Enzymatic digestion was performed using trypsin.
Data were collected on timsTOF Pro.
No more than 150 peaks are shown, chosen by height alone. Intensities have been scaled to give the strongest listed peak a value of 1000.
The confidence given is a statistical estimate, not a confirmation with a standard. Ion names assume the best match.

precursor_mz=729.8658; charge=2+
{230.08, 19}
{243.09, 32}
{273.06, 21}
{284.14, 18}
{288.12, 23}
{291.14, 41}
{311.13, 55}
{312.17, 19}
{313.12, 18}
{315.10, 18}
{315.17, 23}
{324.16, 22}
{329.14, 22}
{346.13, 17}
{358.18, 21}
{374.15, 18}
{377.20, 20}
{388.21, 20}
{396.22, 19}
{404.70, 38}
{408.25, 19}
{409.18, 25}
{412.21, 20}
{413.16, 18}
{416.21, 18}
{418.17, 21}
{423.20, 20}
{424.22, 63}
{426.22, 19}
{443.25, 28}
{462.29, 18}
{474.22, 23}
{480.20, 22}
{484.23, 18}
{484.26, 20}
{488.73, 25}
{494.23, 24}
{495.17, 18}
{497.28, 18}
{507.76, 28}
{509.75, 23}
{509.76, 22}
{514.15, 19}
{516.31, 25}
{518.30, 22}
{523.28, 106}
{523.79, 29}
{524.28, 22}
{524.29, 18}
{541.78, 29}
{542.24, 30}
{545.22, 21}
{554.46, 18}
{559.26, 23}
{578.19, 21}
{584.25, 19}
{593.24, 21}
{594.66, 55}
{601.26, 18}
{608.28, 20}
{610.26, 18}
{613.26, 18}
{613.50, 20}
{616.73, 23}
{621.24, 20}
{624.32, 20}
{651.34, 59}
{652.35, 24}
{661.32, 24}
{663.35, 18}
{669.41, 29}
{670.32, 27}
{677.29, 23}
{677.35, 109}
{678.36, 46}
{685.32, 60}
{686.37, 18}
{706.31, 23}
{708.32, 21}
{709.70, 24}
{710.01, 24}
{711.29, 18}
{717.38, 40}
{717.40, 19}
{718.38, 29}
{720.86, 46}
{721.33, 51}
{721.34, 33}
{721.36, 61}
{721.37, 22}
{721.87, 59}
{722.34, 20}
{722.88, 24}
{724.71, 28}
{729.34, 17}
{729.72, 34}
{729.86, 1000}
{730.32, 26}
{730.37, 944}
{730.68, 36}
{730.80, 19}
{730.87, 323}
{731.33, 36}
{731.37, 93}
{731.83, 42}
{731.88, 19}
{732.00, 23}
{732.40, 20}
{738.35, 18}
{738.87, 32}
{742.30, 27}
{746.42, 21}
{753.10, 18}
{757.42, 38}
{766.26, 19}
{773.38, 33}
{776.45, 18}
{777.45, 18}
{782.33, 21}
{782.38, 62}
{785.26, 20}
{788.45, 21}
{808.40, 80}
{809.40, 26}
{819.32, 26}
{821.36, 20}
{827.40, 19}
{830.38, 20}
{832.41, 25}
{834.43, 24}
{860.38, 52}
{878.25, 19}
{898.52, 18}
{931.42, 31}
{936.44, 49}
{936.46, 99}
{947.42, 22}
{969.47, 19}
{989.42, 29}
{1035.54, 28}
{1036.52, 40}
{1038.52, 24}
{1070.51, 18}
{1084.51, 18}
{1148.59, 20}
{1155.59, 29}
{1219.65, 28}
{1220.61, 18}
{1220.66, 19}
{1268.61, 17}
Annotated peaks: b3 at 311.13, a4 at 396.22, y6++ at 404.70, b4 at 424.22, y8-NH3++ at 509.75, b5 at 523.28, b5 iso1 at 524.28, b6 at 651.34, y5 at 677.35, y5 iso1 at 678.36, precursor-H2O++ at 720.86, precursor-NH3++ at 721.36, b7 at 782.38, y6 at 808.40, y6 iso1 at 809.40, y7 at 936.46, y8 at 1035.54, y9 at 1148.59, b10 at 1155.59, y10 at 1219.65, y10 iso1 at 1220.66
Putative IDs:
- QE[Dehydrated]ALVQMPYLER (highly likely)
PTMs: dehydration on E2 | Molecular formula: C65H103N17O19S | Theoretical neutral mass: 1457.7337 Da | Error: -11.4 ppm